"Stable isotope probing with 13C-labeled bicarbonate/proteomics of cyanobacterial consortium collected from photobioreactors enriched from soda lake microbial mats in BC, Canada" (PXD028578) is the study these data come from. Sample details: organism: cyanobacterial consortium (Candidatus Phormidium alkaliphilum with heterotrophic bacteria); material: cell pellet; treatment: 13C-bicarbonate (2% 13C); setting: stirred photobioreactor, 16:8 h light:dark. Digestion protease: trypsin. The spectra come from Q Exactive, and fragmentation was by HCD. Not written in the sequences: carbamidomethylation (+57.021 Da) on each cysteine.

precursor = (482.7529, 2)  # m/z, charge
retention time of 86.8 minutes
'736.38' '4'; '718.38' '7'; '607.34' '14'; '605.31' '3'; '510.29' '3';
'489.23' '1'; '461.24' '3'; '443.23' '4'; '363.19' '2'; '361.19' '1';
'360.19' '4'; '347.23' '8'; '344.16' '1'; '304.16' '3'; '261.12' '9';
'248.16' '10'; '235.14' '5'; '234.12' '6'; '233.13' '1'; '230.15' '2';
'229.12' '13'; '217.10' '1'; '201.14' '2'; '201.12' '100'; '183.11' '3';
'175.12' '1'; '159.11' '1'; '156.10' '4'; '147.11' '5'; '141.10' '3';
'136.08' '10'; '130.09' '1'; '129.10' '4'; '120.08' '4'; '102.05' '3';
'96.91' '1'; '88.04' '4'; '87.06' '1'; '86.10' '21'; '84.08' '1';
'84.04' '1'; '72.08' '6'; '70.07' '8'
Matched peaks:
147.11 → y(1) +K
248.16 → y(2) +T
347.23 → y(3) +V
510.29 → y(4) +Y
607.34 → y(5) +P
736.38 → y(6) +E
229.12 → b(2) +DI
129.10 → y(1)-H2O
130.09 → y(1)-NH3
230.15 → y(2)-H2O
718.38 → y(6)-H2O
88.04 → a(1)
201.12 → a(2)
233.13 → internal-PY-CO
261.12 → internal-PY
360.19 → internal-PYV
461.24 → internal-PYVT
489.23 → internal-EPYV
70.07 → imm(P)
72.08 → imm(V)
84.04 → imm(E-H2O)
84.08 → imm(K-NH3)
86.10 → imm(L/I)
102.05 → imm(E)
136.08 → imm(Y)
Leading candidate: DIEPYVTK - 99%
Mods: none | Formula: C44H69N9O15 | Calculated mass: 963.4913 Da | Mass error: -0.1 ppm | Order not shown by the fragments: D1-I2